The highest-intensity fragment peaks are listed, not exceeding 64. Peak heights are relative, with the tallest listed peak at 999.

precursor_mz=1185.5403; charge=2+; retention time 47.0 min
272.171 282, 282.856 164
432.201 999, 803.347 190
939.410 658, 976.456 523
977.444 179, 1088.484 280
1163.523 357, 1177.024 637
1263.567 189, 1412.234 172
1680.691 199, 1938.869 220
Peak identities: y2 +PR (272.171); y3 +C[+57.0215] (432.201); y6 +NQE (803.347); y8 +RE (1088.484); b8 (939.410); b16 (1938.869); prec-NH3++ (1177.024)
Best candidate: TLENQSHETLERENQEC[+57.0215]PR, probable
Modified residues: carbamidomethylation on C17
Chemical formula: C94H152N32O38S
Intensity explained: 65%
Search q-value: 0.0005
Organism: Homo sapiens
Neutral mass: 2369.066 Da
Order not shown by the fragments: T1-E8, T9-E11, R12-E13, N14-E16, P18-R19

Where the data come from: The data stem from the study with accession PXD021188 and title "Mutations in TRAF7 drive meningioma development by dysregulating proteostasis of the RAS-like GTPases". Species of origin: Homo sapiens. Experimental condition: material: primary meningeal cells; extract: tryptic digest, total proteome. Cleaved with trypsin. Which instrument? Q Exactive HF.